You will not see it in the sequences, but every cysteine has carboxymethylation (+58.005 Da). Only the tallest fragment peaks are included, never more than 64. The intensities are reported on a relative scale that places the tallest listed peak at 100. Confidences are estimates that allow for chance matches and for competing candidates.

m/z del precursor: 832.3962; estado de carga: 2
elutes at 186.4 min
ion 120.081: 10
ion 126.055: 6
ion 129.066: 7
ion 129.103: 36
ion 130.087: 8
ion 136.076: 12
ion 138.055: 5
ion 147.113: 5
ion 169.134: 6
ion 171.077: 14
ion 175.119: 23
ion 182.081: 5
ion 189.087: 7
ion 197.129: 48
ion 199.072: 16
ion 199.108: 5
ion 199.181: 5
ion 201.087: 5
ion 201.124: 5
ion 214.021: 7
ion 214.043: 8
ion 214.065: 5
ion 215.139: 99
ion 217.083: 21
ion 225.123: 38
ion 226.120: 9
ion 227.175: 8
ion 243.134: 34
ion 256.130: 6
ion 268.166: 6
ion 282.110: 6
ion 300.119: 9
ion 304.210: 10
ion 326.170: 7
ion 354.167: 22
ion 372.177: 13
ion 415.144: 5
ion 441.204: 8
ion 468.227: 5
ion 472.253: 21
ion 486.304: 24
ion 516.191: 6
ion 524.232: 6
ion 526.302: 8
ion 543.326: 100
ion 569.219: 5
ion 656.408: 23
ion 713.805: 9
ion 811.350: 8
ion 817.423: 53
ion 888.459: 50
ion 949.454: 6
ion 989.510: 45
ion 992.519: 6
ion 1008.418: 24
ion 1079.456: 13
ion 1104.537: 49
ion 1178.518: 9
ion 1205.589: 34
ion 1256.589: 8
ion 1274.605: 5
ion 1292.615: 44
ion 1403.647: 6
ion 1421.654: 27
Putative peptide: EIESTDTACIGPTLR (firm, 99%)
Calculated monoisotopic mass: 1662.7771 Da | Matched intensity: 68% | Bond coverage: 11 of 14
Annotated peaks: {"y1+": 175.119, "y4+": 486.304, "y5+": 543.326, "y6+": 656.408, "y7+": 817.423, "y8+": 888.459, "y9+": 989.510, "y10+": 1104.537, "y11+": 1205.589, "y12+": 1292.615, "y13+": 1421.654, "b2+": 243.134, "b3+": 372.177, "y5-NH3+": 526.302, "y12-H2O+": 1274.605, "y13-H2O+": 1403.647, "b2-H2O+": 225.123, "b3-H2O+": 354.167, "a2+": 215.139, "int(ST-H2O)": 171.077, "int(ST)": 189.087, "int(ES-H2O)": 199.072, "int(PT)": 199.108, "int(ES)": 217.083, "int(GPT)": 256.130, "int(IGP)": 268.166}

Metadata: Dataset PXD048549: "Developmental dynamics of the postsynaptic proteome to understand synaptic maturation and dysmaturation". Species in the dataset: Callithrix jacchus and Mus musculus. Proteolysis was carried out with trypsin. These are HCD spectra acquired on Q Exactive HF-X.